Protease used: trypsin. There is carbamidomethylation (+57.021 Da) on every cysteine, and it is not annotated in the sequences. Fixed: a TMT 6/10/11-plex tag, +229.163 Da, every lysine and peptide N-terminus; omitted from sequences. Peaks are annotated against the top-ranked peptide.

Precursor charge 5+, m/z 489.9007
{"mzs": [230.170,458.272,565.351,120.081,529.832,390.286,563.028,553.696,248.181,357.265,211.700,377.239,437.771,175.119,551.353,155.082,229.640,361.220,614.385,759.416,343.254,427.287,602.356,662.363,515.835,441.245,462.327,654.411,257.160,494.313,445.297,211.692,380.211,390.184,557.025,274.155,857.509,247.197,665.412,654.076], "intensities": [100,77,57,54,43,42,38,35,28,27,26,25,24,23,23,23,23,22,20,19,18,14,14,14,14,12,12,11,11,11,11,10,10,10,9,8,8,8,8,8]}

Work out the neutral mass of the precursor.
The calculation (m/z − 1.00728) × 5 returns 2444.467 Da.

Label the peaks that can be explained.
175.119 → y1+ +R
361.220 → y3+ +SV
458.272 → y4+ +P
229.640 → y4++
662.363 → y6+ +GF
759.416 → y7+ +P
380.211 → y7++
602.356 → y9++ +SK
343.254 → b1+ +I
437.771 → b5++
494.313 → b6++ +I
529.832 → b7++ +A
565.351 → b8++ +A
665.412 → b10++ +IS
563.028 → b11+++ +K
614.385 → b13+++ +PG
257.160 → y2-NH3+
441.245 → y4-NH3+
857.509 → b5-NH3+
462.327 → a2+
155.082 → int. PG
427.287 → int. SK-H2O
445.297 → int. SK
120.081 → imm F
230.170 → intact tag

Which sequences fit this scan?
1) IFRVEIAAISKPGFPSVR: confident

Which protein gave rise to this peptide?
Phycobilisome rod linker polypeptide (Synpcc7942_1050, Q31PD9), residues 237 to 254 (other genes whose proteins hold it: 1).